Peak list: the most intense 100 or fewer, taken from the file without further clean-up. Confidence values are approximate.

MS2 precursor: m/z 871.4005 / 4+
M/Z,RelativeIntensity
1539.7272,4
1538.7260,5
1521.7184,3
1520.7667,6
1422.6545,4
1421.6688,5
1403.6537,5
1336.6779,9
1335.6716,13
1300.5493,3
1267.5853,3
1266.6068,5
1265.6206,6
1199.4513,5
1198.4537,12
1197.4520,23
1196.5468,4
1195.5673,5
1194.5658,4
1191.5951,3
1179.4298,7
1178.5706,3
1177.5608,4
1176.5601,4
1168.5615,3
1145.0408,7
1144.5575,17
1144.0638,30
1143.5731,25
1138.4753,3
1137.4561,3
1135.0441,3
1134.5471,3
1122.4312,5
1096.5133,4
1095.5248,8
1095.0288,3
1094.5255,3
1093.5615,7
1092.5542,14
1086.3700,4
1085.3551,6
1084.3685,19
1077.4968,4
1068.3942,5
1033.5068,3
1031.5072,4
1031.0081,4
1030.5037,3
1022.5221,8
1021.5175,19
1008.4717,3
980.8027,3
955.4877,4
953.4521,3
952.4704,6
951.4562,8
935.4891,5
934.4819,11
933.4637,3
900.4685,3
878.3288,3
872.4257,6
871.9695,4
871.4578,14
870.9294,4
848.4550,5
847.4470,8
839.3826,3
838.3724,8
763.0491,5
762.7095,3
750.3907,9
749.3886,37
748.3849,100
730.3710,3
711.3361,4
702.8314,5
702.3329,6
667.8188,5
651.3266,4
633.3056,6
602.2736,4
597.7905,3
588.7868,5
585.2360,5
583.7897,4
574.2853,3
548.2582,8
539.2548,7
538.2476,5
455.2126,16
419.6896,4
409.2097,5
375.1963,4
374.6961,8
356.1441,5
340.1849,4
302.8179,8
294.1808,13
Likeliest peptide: SMTC[+305.0682]PTTGIPEEMLTHIGSVASSVPLEDFK [fairly high]
Molecular formula: C147H236N36O53S4; Theoretical neutral mass: 3481.5761 Da; Error: -0.9 ppm; Explained intensity: 57%; Taxon: Mus musculus; Neutral mass: 3481.573 Da; Order not fixed by the main ion series: S1-G8, E12-M13, L14-I17, G18-V20, F29-K30
Ions assigned: y6 at 748.3849 | y6 M+1 at 749.3886 | y21^2 at 1143.5731 | b9 at 1197.4520 | y9 at 1021.5175 | b8 at 1084.3685 | int(PLED) at 455.2126 | y10 at 1092.5542 | y13 at 1335.6716 | y2 at 294.1808 | b9 M+1 at 1198.4537 | y8 at 934.4819 | y13 M+1 at 1336.6779 | y6 M+2 at 750.3907 | y9 M+1 at 1022.5221 | y7 at 847.4470 | y6^2 at 374.6961 | y10 M+1 at 1093.5615 | b9-H2O at 1179.4298 | y21^3 M+1 at 763.0491 | y3 at 409.2097 | y8 M+1 at 935.4891 | int(PEE) at 356.1441 | b9 M+2 at 1199.4513 | y7 M+1 at 848.4550 | y4 at 538.2476 | y5 at 651.3266 | y19^2 M+1 at 1031.0081 | int(IPE) at 340.1849 | y6^2 M+1 at 375.1963 | y19^2 M+2 at 1031.5072 | b19-H2O^2 at 1137.4561 | y20^3 at 730.3710 | y19^2 at 1030.5037 | y21-H2O^2 at 1134.5471 | y21^3 at 762.7095 | y21-H2O^2 M+1 at 1135.0441 | y17^2 at 900.4685 | y22-NH3^2 at 1191.5951

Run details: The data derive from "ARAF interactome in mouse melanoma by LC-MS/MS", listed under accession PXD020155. The sample comes from Mus musculus. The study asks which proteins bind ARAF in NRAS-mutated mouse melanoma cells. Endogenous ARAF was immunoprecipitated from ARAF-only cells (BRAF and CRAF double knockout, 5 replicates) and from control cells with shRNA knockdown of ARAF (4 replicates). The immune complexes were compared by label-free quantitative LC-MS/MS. The digesting enzyme was trypsin. The measurements used Q Exactive HF-X as the mass spectrometer and HCD for fragmentation.